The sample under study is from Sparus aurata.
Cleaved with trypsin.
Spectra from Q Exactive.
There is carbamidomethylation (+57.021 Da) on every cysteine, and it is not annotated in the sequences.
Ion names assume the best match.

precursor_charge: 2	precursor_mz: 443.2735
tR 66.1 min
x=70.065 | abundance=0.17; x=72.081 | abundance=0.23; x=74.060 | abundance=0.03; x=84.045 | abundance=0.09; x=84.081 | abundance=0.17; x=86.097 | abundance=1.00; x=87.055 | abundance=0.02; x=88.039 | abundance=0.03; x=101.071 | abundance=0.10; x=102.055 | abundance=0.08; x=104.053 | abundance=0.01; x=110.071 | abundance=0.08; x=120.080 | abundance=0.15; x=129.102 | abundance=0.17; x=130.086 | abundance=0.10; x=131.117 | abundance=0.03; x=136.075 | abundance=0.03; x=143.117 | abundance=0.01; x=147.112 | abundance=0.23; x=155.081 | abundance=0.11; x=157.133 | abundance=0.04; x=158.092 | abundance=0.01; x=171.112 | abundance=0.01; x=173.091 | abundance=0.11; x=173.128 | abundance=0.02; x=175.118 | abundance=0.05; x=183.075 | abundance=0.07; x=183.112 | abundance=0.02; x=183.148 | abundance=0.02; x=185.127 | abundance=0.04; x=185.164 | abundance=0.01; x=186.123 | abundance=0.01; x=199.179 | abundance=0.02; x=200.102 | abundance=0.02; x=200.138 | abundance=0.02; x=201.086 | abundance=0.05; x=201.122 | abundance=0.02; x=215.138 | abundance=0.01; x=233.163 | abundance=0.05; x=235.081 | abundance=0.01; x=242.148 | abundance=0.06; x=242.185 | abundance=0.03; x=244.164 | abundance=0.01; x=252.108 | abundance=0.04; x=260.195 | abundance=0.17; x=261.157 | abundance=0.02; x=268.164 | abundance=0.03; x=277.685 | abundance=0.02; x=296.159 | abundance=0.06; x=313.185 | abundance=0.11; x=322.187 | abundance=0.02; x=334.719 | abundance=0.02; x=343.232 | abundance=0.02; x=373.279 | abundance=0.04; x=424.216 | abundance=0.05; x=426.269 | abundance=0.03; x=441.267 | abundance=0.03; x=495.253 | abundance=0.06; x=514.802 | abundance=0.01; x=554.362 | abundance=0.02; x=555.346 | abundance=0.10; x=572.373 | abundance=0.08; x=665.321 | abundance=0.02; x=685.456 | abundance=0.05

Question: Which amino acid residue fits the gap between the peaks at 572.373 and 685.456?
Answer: The gap is 113.083, which matches leucine or isoleucine (L/I), residue mass 113.084.

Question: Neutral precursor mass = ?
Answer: Taking the proton mass 1.00728 off the m/z and then multiplying by 2 gives 884.532 Da.

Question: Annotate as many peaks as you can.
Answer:
y(1)	147.112
y(2)	260.195
y(3)	373.279
y(5)	572.373
y(6)	685.456
y(6)++	343.232
b(2)	201.086
y(1)-H2O	129.102
y(1)-NH3	130.086
y(2)-H2O	242.185
y(5)-NH3	555.346
y(6)-NH3++	334.719
b(2)-H2O	183.075
b(3)-H2O	296.159
b(4)-H2O	424.216
b(5)-H2O	495.253
a(1)	102.055
a(2)	173.091
internal AL-CO	157.133
internal AL	185.127
internal QA	200.102
internal LQ	242.148
internal ALQ	313.185
internal LQAI	426.269
immonium E-H2O	84.045
immonium K-NH3	84.081
immonium L/I	86.097
immonium Q	101.071

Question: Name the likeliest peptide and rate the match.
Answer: EALQAILK, probability 99%